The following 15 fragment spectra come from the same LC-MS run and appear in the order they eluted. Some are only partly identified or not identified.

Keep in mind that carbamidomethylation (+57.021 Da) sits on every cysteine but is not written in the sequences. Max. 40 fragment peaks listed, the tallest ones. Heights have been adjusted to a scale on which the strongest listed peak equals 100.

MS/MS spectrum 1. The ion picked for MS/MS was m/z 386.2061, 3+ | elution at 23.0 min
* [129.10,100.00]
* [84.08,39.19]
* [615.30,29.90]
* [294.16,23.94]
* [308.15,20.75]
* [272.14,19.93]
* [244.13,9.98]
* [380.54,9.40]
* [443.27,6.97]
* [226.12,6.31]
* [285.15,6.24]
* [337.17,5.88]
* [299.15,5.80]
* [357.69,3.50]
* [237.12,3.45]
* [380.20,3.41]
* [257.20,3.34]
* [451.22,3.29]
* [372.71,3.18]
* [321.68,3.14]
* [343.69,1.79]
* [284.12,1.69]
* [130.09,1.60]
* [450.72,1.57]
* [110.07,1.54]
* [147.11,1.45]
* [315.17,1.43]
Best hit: KRGGMGVDAHK isolated at M+1 (50%)
Ion assignments: 84.08 = imm. K-NH3, 110.07 = imm. H, 129.10 = y(1)-H2O, 130.09 = y(1)-NH3, 147.11 = y(1), 285.15 = y(5) 2+, 294.16 = b(6) 2+, 343.69 = b(7) 2+, 380.20 = parent-NH3 3+, 380.54 = parent-NH3 3+ M+1

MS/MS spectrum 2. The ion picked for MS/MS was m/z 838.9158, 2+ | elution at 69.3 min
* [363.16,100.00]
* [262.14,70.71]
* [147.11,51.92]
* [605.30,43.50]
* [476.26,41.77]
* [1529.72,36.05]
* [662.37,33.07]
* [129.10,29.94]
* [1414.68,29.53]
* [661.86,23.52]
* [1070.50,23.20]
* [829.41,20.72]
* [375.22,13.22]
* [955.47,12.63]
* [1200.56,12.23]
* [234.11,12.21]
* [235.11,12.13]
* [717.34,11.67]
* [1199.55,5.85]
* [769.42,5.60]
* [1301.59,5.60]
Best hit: IERAEAVADDETLDK isolated at M+2 (99%)
Modified residues: none | Calculated monoisotopic mass: 1673.8108 Da
Ion assignments: 129.10 = y(1)-H2O, 147.11 = y(1), 262.14 = y(2), 375.22 = y(3), 605.30 = y(5), 769.42 = b(7), 829.41 = parent-NH3 2+, 955.47 = b(9), 1070.50 = b(10), 1199.55 = b(11), 1200.56 = b(11) M+1, 1414.68 = y(13)-H2O

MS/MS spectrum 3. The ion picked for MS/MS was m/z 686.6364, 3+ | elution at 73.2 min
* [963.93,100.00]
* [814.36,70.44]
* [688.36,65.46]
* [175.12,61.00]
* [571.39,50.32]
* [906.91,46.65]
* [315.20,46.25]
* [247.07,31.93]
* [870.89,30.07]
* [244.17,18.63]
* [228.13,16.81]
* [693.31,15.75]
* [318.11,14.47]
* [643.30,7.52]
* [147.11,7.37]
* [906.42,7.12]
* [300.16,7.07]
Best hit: MN[Deamidated]ALNQAHCEACRADAPK (90%)
Modified residues: deamidation on N2 | Calculated monoisotopic mass: 2056.8877 Da
Ion assignments: 147.11 = y(1), 228.13 = int. LN, 244.17 = y(2), 247.07 = b(2), 300.16 = int. N[Deamidated]AL, 315.20 = y(3), 318.11 = b(3), 693.31 = y(12) 2+, 814.36 = y(14) 2+, 870.89 = y(15) 2+, 906.42 = y(16) 2+, 963.93 = y(17) 2+

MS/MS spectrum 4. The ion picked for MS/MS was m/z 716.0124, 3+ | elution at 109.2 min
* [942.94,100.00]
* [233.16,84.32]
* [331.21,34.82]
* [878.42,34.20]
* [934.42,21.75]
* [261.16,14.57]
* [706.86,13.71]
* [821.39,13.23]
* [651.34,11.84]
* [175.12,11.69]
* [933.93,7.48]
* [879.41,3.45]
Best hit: FIENGEHFRVEGFHDGVR isolated at M+1 (90%)
Modified residues: none | Calculated monoisotopic mass: 2144.0188 Da
Ion assignments: 175.12 = y(1), 233.16 = a(2), 261.16 = b(2), 331.21 = y(3), 821.39 = y(14) 2+, 878.42 = y(15) 2+, 933.93 = y(16)-H2O 2+, 934.42 = y(16)-NH3 2+, 942.94 = y(16) 2+

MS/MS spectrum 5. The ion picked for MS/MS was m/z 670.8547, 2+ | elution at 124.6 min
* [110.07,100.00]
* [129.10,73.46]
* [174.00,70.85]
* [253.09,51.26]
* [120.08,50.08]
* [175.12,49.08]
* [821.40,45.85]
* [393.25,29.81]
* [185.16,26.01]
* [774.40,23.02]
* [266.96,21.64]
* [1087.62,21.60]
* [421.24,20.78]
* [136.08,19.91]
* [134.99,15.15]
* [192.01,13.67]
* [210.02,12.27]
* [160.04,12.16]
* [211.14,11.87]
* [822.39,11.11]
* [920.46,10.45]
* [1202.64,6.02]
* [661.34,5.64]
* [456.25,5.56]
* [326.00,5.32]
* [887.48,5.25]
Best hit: HDSLLGEISVNR isolated at M+1 (85%)
Modified residues: none | Calculated monoisotopic mass: 1338.6892 Da
Ion assignments: 110.07 = imm. H, 175.12 = y(1), 253.09 = b(2), 661.34 = parent-H2O 2+, 774.40 = y(7), 887.48 = y(8), 1087.62 = y(10), 1202.64 = y(11)

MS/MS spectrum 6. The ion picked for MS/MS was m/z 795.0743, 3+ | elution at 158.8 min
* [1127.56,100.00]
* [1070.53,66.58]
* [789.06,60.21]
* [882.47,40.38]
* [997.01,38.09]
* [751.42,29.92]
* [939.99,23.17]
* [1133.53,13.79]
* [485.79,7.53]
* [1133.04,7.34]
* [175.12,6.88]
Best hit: KNFNDFDLTTTDRNELAVLR isolated at M+1 (75%) or KNFNDFDLTTTERNDLAVLR isolated at M+1 (15%)
Ion assignments (first sequence): 175.12 = y(1), 485.79 = y(8) 2+, 751.42 = y(13) 2+, 789.06 = parent-NH3 3+, 882.47 = y(15) 2+, 939.99 = y(16) 2+, 997.01 = y(17) 2+, 1070.53 = y(18) 2+, 1127.56 = y(19) 2+

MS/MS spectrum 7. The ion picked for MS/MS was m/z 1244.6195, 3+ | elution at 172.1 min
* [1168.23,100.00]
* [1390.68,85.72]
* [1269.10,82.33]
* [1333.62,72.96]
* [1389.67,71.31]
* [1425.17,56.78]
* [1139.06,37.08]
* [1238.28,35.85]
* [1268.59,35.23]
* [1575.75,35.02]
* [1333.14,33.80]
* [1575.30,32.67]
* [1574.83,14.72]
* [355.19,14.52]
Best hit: LNPEKDALAIEGSDSPYVNILVARPDNKDSDDMK isolated at M+2 (55%)
Ion assignments: 355.19 = int. PEK, 1139.06 = y(20) 2+, 1168.23 = y(32) 3+, 1238.28 = parent-NH3 3+, 1268.59 = y(23) 2+, 1269.10 = y(23) 2+ M+1, 1333.14 = y(24) 2+, 1389.67 = y(25) 2+, 1425.17 = y(26) 2+

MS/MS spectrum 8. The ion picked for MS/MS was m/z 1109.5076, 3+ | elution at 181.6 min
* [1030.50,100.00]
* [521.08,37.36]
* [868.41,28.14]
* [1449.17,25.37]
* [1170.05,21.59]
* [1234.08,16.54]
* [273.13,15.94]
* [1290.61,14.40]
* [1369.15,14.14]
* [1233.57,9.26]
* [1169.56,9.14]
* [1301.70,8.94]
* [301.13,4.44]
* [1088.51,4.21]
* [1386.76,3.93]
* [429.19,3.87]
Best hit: NWQCGTLQYDPNLPERLDASYIAEDNSR isolated at M+1 (85%)
Modified residues: only the fixed ones | Calculated monoisotopic mass: 3324.5106 Da
Ion assignments: 273.13 = a(2), 301.13 = b(2), 429.19 = b(3), 868.41 = y(15) 2+, 1030.50 = y(18) 2+, 1233.57 = y(21) 2+, 1234.08 = y(21) 2+ M+1, 1369.15 = y(24) 2+, 1449.17 = y(25) 2+

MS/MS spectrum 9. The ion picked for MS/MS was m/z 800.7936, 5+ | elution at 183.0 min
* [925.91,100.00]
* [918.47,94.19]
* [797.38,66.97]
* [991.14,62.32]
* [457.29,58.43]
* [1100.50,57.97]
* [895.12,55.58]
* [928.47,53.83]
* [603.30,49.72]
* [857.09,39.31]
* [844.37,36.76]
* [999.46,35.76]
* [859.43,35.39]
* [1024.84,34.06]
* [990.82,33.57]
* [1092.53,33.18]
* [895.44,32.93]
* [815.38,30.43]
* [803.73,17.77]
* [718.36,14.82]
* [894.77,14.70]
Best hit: GWFHSSLLTGCAIDNHAPYRELLTHGFTVDENGRK isolated at M+1 (55%)
Ion assignments: 718.36 = y(6), 797.38 = b(7)-H2O, 815.38 = b(7), 857.09 = y(22) 3+, 894.77 = y(23) 3+, 918.47 = y(8), 925.91 = b(17)-NH3 2+, 928.47 = b(8), 990.82 = y(26) 3+

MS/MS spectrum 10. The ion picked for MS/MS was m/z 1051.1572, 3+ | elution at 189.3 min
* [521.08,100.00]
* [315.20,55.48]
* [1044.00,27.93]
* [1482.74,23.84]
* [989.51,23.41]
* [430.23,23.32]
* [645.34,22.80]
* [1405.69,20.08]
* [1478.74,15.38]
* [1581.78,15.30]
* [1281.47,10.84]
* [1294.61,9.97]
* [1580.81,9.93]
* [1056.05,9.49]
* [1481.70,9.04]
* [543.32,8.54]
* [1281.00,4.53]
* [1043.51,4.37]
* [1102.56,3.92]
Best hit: VKQGSGNFGYNAATGEYGDMIEM[Oxidation]GILDPAK isolated at M+2 (50%)
Ion assignments: 315.20 = y(3), 430.23 = y(4), 543.32 = y(5), 989.51 = y(9), 1102.56 = y(10), 1294.61 = b(13), 1405.69 = y(13)

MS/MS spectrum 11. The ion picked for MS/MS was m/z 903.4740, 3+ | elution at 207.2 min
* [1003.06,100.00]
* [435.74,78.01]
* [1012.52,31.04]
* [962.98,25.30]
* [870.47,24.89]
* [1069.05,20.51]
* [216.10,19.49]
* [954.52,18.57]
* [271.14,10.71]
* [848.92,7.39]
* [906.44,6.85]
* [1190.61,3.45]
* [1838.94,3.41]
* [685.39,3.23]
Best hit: TNLDKLVIDLETN[Ammonia-loss]GTLDPEEAIRR (35%)
Ion assignments: 216.10 = b(2), 435.74 = y(7) 2+, 685.39 = b(6), 848.92 = y(15) 2+, 870.47 = y(7), 906.44 = y(16) 2+, 962.98 = y(17) 2+, 1012.52 = y(18) 2+, 1069.05 = y(19) 2+, 1190.61 = y(21) 2+, 1838.94 = b(17)

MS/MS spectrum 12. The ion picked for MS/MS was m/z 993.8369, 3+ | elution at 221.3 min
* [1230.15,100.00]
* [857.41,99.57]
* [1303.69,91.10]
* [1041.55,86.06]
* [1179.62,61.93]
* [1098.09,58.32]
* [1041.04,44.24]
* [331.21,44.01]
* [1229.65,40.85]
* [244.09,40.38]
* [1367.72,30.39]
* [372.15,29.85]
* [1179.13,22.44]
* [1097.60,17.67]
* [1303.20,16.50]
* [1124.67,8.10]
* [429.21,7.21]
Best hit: DQQFTYLGLQTLYDRYFIHKDGVR isolated at M+3 (80%) or DQQFTYLGLQ[Deamidated]TLYDRYFIHKDGVR isolated at M+2 (5%)
Ion assignments (first sequence): 244.09 = b(2), 331.21 = y(3), 372.15 = b(3), 429.21 = y(4)-NH3, 1041.04 = y(17) 2+, 1097.60 = y(18) 2+, 1098.09 = y(18) 2+ M+1, 1179.13 = y(19) 2+, 1179.62 = y(19) 2+ M+1, 1229.65 = y(20) 2+, 1230.15 = y(20) 2+ M+1, 1303.20 = y(21) 2+, 1303.69 = y(21) 2+ M+1

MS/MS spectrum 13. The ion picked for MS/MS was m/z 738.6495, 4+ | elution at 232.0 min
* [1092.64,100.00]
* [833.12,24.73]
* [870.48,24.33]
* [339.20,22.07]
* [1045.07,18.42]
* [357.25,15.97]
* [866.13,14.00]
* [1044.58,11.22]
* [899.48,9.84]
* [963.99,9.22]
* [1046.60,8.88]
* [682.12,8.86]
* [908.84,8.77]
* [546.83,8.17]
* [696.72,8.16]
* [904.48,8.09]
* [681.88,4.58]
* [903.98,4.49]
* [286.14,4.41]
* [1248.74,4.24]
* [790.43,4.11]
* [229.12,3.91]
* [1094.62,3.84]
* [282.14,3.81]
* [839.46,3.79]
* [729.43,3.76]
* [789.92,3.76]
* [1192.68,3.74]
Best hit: EAVAGYALSPAIEVSWLVAGDHDLKPLK isolated at M+2 (60%)
Ion assignments: 282.14 = b(3)-H2O, 357.25 = y(3), 696.72 = y(19) 3+, 789.92 = y(14) 2+, 790.43 = y(14) 2+ M+1, 839.46 = y(15) 2+, 903.98 = y(16) 2+, 904.48 = y(16) 2+ M+1, 1044.58 = y(19) 2+, 1045.07 = y(19) 2+ M+1

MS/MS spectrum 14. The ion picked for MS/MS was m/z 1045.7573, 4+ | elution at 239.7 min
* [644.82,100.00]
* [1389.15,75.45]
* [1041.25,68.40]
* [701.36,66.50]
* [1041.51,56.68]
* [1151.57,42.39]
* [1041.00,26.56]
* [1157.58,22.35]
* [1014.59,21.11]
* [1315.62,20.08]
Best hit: RPYTLDYLEHIFTEFEELHGDRHFSDDAAIVGGTAR isolated at M+2 (60%)
Ion assignments: 644.82 = b(10) 2+, 701.36 = b(11) 2+, 1041.00 = parent-NH3 4+, 1041.25 = parent-NH3 4+ M+1, 1041.51 = parent-NH3 4+ M+2, 1151.57 = b(9), 1315.62 = y(24) 2+, 1389.15 = y(25) 2+

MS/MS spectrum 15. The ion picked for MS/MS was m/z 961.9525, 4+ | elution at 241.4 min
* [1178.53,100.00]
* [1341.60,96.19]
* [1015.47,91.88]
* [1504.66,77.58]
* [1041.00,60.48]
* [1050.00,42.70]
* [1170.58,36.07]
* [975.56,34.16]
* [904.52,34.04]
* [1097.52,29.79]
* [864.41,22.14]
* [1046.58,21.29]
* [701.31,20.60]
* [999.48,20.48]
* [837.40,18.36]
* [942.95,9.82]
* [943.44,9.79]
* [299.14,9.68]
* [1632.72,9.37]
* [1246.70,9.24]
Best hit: DSNKFQFAGGDYKLTPDLTLQYYYSNLEDFYK isolated at M+1 (85%)
Modified residues: none | Calculated monoisotopic mass: 3842.7992 Da
Ion assignments: 701.31 = y(5), 999.48 = b(18) 2+, 1015.47 = y(8), 1041.00 = b(19)-H2O 2+, 1050.00 = b(19) 2+, 1170.58 = b(21) 2+, 1178.53 = y(9), 1341.60 = y(10), 1504.66 = y(11), 1632.72 = y(12)

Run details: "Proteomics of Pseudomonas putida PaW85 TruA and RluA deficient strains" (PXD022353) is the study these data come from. The sample originates from Pseudomonas putida KT2440. Recorded for this sample: strain: PaW85 (KT2440 isogenic); material: whole cells; genotype: wild type; medium: M9 glucose + casamino acids; time: mid-log phase. Digestion enzyme: trypsin. Tandem mass spectra were obtained on LTQ Orbitrap XL.